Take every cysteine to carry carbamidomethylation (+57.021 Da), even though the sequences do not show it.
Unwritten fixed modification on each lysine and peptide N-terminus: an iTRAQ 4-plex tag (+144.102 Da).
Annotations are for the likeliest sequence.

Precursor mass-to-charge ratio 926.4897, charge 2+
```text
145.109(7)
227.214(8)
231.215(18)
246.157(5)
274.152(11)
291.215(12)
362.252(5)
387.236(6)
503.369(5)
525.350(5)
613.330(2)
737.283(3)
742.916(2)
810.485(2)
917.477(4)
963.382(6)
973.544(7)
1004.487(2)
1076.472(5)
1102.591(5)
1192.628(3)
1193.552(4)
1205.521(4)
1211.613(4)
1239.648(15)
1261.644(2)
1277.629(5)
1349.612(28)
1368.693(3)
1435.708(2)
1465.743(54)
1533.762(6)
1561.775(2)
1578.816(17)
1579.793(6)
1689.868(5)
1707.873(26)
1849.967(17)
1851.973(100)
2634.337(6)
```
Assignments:
| m/z | ion |
|---|---|
| 145.11 | cleaved tag |
| 246.16 | a1 |
| 274.15 | b1 |
| 291.22 | y1 |
| 387.24 | b2 |
| 503.37 | y3 |
| 613.33 | b4 |
| 810.49 | y6 |
| 917.48 | prec-H2O++ |
| 973.54 | y7 |
| 1102.59 | y8 |
| 1239.65 | y9 |
| 1349.61 | b10 |
| 1368.69 | y10 |
| 1465.74 | y11 |
| 1533.76 | a12 |
| 1561.78 | b12 |
| 1578.82 | y12 |
| 1851.97 | prec |
Suggested sequence: ELPEHEYLGDLVK with a sodium ion in place of a proton (+21.982 Da); the site is not settled
Match confidence: 90%
Other contenders: n/a

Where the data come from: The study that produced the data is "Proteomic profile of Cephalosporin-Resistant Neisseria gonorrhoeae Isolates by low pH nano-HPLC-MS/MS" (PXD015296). Source species: Neisseria gonorrhoeae. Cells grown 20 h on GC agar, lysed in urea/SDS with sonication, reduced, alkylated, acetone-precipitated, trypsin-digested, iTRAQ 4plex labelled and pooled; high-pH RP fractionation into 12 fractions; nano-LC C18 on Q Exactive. Protease used: trypsin. Mass spectrometer used: Q Exactive.